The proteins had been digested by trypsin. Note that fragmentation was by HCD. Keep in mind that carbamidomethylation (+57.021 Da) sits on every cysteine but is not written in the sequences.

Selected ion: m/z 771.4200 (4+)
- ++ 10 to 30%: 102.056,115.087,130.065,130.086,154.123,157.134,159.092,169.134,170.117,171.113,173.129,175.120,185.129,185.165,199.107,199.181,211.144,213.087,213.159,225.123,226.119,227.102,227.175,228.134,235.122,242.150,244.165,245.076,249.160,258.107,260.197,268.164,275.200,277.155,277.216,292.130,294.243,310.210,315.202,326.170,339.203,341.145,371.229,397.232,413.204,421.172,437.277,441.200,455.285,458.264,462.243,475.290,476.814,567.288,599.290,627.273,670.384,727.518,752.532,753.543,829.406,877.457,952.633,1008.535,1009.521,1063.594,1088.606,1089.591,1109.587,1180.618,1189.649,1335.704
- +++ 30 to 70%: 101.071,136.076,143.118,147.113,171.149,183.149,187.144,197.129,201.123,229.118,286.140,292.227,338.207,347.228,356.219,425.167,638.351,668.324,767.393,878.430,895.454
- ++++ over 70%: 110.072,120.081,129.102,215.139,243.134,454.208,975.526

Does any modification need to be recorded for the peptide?
No, there is none to report.

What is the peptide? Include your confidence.
1) ELIVFPHNLKPLSDSVIATIQEYQSLK: very likely

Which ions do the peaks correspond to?
y1 (147.113), y2 (260.197), y3 (347.228), y4 (475.290), y5 (638.351), y6 (767.393), y7 (895.454), y8 (1008.535), y9 (1109.587), y10 (1180.618), b2 (243.134), b3 (356.219), b4 (455.285), b9 (1063.594), y1-18 (129.102), y1-17 (130.086), y4-17 (458.264), y7-17 (878.430), b2-18 (225.123), b3-18 (338.207), b4-18 (437.277), a1 (102.056), a2 (215.139), int(SVIA) (371.229), int(PLSD) (413.204), int(QEY) (421.172), int(PHNL) (462.243), imm. Q (101.071), imm. H (110.072), imm. F (120.081), imm. Y (136.076)

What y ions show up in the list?
y1, y2, y3, y4, y5, y6, y7, y8, y9 and y10.